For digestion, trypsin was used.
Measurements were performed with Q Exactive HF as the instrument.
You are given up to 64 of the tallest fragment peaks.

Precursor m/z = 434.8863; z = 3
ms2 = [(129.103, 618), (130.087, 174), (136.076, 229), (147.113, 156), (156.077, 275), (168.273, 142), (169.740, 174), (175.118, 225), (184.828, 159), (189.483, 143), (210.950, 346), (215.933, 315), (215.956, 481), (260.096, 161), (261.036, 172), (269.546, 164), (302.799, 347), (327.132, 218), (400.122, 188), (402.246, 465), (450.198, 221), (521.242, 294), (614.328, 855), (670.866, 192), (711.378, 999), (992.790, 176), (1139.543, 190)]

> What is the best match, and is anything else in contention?
KSSM[+15.9949]AAPPDNLR [0.99]

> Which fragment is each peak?
175.12 -> y1 | 402.25 -> y3 | 614.33 -> y5 | 711.38 -> y6 | 450.20 -> b4 | 521.24 -> b5 | 327.13 -> internal-PDN